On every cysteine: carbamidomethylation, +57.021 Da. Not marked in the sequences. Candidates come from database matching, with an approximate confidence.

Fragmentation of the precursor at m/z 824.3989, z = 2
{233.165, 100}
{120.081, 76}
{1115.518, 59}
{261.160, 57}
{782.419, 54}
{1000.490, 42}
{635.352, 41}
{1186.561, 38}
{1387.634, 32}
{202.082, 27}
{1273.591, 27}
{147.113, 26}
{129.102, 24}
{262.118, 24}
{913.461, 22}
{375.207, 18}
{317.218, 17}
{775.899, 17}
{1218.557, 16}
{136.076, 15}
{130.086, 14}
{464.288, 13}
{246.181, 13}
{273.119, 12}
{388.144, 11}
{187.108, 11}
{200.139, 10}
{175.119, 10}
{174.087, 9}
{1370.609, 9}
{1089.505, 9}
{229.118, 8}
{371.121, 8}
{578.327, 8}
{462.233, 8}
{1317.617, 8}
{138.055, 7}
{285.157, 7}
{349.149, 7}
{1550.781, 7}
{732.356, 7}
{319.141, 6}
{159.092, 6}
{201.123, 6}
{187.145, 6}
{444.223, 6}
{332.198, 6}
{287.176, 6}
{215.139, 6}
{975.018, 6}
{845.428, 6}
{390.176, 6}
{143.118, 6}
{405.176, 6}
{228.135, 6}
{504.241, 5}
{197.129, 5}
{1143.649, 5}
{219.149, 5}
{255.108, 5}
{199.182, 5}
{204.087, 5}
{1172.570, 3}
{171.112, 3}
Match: LFNSADSMFGNFAVK (firm)
Mods: none
Error: +4.2 ppm
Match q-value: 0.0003
Protein match: Uncharacterized protein (PSYICH_LOCUS6086, A0A9P0G9I3)
Neutral mass: 1646.783 Da
Fragment assignments: imm(F) at 120.081, y1-18 at 129.102, y1-17 at 130.086, int AV-28 at 143.118, y1 at 147.113, int AV at 171.112, int NS-28 at 174.087, int NS at 202.082, a2 at 233.165, y2 at 246.181, int NSA-18 at 255.108, b2 at 261.160, int FN at 262.118, int NSA at 273.119, y3 at 317.218, int FGN at 319.141, int FNS at 349.149, b3 at 375.207, int NSAD at 388.144, int GNFA at 390.176, b4-18 at 444.223, b4 at 462.233, y4 at 464.288, y5 at 578.327, y6 at 635.352, y7 at 782.419, y8 at 913.461, y9 at 1000.490, y10 at 1115.518, y11 at 1186.561, y12 at 1273.591, y13-17 at 1370.609, y13 at 1387.634

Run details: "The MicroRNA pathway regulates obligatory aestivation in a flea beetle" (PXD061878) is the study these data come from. Sample: Psylliodes chrysocephalus. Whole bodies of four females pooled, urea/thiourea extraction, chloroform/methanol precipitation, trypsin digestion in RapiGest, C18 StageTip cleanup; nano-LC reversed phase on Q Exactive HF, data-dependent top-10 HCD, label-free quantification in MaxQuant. Sample details: material: whole body, adult females (pool of 4). The protein sample was treated with trypsin for digestion. Fragmentation was carried out by HCD.